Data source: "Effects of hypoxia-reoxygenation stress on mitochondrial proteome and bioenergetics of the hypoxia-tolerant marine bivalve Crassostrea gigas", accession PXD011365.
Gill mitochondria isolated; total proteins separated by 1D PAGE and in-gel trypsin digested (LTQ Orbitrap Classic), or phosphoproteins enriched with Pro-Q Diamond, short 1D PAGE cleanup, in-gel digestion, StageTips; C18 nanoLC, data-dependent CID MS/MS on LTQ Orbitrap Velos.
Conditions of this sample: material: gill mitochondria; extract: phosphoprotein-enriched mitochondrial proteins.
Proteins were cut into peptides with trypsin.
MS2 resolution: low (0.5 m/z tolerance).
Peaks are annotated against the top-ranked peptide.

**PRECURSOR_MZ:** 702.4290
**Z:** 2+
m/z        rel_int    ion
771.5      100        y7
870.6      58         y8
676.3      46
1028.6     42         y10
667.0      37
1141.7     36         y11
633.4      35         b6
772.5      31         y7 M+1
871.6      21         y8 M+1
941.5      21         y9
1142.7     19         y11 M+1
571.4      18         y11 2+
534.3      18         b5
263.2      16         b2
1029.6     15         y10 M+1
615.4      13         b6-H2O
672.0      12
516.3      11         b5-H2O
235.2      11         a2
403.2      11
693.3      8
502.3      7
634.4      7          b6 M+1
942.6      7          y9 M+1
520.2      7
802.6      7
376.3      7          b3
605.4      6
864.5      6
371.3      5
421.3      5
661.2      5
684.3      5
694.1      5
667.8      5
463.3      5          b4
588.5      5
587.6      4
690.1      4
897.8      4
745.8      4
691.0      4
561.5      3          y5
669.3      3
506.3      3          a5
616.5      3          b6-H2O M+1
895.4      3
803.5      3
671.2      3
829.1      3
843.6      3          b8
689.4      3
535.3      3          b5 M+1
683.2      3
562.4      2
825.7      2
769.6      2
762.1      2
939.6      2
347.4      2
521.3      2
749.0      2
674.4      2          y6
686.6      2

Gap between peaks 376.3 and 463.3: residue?
The separation is 87.0, consistent with serine (S) at residue mass 87.0.

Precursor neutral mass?
1402.843 Da = 2 × (m/z − 1.00728).

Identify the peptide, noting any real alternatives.
- YVISAVPITILSK (99%)

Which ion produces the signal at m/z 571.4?
Peak at m/z 571.4, assigned y11 2+: the last 11 residues (ISAVPITILSK), charge 2+.

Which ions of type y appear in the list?
y5, y6, y7, y8, y9, y10 and y11.

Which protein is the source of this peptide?
Amine oxidase (CGI_10013297, K1PHG2), residues 274 to 286 (not unique: other genes encoding it, 1).